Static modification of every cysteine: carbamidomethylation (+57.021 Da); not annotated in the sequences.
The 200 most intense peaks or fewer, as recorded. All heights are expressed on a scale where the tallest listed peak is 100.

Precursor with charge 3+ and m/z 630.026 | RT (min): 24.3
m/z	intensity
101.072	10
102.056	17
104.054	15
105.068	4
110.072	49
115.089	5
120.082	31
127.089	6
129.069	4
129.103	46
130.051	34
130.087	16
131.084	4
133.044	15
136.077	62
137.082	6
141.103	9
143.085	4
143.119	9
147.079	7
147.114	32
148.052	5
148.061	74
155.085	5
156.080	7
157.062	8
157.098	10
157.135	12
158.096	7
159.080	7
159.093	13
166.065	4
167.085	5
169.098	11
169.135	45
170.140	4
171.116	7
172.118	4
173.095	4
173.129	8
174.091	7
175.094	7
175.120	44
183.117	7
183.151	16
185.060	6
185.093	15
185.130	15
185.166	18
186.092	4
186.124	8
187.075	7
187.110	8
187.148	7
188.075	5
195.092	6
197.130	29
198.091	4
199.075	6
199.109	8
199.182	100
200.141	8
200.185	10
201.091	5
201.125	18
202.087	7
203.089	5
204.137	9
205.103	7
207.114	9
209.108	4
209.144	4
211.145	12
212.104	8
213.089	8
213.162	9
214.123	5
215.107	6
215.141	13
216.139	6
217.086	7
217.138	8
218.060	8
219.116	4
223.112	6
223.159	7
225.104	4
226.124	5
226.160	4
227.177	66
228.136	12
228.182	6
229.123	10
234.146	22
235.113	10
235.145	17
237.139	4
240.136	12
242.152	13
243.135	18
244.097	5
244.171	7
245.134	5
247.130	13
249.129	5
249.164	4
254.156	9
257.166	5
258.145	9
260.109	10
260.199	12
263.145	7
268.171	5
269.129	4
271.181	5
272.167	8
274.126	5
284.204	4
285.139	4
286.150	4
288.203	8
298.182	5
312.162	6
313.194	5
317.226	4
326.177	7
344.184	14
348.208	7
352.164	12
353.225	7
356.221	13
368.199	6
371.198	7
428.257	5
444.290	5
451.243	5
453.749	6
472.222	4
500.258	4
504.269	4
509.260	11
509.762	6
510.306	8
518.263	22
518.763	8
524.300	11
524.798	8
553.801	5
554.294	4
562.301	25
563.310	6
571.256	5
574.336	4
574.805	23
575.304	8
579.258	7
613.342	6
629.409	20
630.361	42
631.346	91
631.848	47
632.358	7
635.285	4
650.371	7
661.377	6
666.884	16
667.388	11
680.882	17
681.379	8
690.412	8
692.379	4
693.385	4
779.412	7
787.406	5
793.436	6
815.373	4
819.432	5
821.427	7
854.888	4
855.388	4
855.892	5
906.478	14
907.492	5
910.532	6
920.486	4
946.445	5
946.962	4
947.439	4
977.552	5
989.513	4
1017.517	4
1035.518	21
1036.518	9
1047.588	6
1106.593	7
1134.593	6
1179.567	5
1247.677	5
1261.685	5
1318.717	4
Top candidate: LLESEKPLHVDVIAPVE
Probability: 99%
Could also be: none found
Modifications: none
Monoisotopic mass: 1887.0353 Da
Intensity explained: 24%
Bond coverage: 9 of 16
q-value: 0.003
Protein match: Desmoplakin SH3 domain-containing protein (CLF_110325, G7YKJ4)
Neutral mass: 1887.056 Da
Order taken from the database: S4-L8, V10-D11, I13-A14
Explained peaks:
- imm. E, 102.056
- imm. H, 110.072
- y1-H2O, 130.051
- y1, 148.061
- a2, 199.182
- a2 M+1, 200.185
- b2, 227.177
- b2 M+1, 228.182
- y2-H2O, 229.123
- y2, 247.130
- y3-H2O, 326.177
- y3, 344.184
- int. PLH, 348.208
- int. HVD, 352.164
- b3, 356.221
- b9++, 524.300
- b9++ M+1, 524.798
- int. PLHVD, 562.301
- int. PLHVD M+1, 563.310
- y12-NH3++, 650.371
- b12++, 680.882
- b12++ M+1, 681.379
- b8, 910.532
- b9, 1047.588
- b11, 1261.685

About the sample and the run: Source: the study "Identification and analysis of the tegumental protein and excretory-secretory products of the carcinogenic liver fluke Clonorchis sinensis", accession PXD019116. Species listed for the study: Rattus norvegicus and Clonorchis sinensis. Recorded for this sample: time: adult stage. Digestion was done with trypsin. Data were collected on LTQ Orbitrap Elite.